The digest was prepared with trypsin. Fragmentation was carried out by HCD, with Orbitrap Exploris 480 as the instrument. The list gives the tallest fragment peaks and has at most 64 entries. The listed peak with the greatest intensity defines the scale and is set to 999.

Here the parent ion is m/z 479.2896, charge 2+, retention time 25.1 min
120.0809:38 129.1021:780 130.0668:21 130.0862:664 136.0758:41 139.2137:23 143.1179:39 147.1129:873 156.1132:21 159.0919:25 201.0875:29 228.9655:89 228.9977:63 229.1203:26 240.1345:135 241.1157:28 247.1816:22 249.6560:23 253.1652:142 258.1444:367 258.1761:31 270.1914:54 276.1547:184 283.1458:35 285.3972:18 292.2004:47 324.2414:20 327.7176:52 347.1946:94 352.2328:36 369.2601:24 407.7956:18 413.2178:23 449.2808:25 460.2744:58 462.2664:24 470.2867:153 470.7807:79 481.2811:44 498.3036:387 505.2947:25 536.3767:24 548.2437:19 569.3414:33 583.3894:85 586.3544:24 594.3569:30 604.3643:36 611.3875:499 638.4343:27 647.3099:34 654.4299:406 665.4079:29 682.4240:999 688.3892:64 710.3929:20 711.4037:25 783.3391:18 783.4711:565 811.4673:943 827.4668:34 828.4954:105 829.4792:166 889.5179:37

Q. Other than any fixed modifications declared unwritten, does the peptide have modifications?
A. No, nothing to report.

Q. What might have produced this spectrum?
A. KLANAIAEK (confidence 95%)

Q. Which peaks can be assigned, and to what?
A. {"147.1129": "y_1+", "276.1547": "y_2+", "347.1946": "y_3+", "460.2744": "y_4+", "829.4792": "y_8+", "498.3036": "b_5+", "249.6560": "b_5++", "611.3875": "b_6+", "682.4240": "b_7+", "811.4673": "b_8+", "129.1021": "y_1-H2O+", "130.0862": "y_1-NH3+", "258.1444": "y_2-H2O+", "481.2811": "b_5-NH3+", "594.3569": "b_6-NH3+", "583.3894": "a_6+", "654.4299": "a_7+", "783.4711": "a_8+", "470.2867": "precursor-H2O++", "470.7807": "precursor-NH3++", "201.0875": "int(AE)"}

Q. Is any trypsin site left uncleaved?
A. 1 skipped, after K1.

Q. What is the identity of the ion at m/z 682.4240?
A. The ion b_7+ accounts for m/z 682.4240: the first 7 residues (KLANAIA), charge 1+.